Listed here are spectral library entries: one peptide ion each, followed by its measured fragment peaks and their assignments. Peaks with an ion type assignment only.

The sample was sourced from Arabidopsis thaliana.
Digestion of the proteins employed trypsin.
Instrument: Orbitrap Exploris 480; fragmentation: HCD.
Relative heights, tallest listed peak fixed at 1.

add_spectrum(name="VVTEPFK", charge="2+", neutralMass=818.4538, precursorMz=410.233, mz_values=[120.081,129.103,130.087,147.113,171.150,199.145,276.172,294.182,328.151,373.224,391.235,502.268,520.278,621.326,702.383,720.394], intensity_values=[0.12,0.31,0.24,0.32,0.98,0.22,0.02,0.11,0.03,0.06,1.00,0.08,0.04,0.59,0.05,0.28], ann=["imm(F)","y1-18","y1-17","y1","a2","b2","y2-18","y2","int(TEP)","y3-18","y3","y4-18","y4","y5","y6-18","y6"])
Confidence: secure, 99%

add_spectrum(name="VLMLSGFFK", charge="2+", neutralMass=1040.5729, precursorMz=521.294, mz_values=[120.081,129.103,147.114,185.165,213.160,217.138,245.132,258.146,292.131,294.182,498.271,585.304,698.385,811.424,829.430,942.517], intensity_values=[0.45,0.23,0.16,0.90,0.57,0.27,0.07,0.09,0.11,0.27,0.16,0.42,0.50,0.10,1.00,0.26], ann=["imm(F)","y1-18","y1","a2","b2","int(LM-28)","int(LM)","int(LSG)","int(SGF)","y2","y4","y5","y6","y7-18","y7","y8"])
Confidence: secure, 99%

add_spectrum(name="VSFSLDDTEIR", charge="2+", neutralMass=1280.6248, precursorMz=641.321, mz_values=[120.081,159.113,169.097,173.129,175.120,183.113,187.108,201.124,207.113,217.098,229.119,235.108,288.204,304.130,316.167,322.141,334.177,403.198,417.247,421.210,431.221,518.296,633.323,730.336,748.349,861.434,930.452,948.466,1077.522,1095.535,1107.516,1164.556,1182.566], intensity_values=[1.00,0.22,0.05,0.08,0.15,0.02,0.24,0.23,0.31,0.02,0.14,0.16,0.15,0.08,0.13,0.07,0.03,0.05,0.03,0.03,0.02,0.23,0.26,0.02,0.70,0.48,0.06,0.95,0.03,0.39,0.02,0.08,0.32], ann=["imm(F)","a2","b2-18","int(SL-28)","y1","int(SL-18)","b2","int(SL)","int(SF-28)","int(SF-18)","int(LD)","int(SF)","y2","int(SFS-18)","b3-18","int(SFS)","b3","b4-18","y3","b4","y7^2","y4","y5","y6-18","y6","y7","y8-18","y8","y9-18","y9","b10","y10-18","y10"])
Confidence: secure, 99%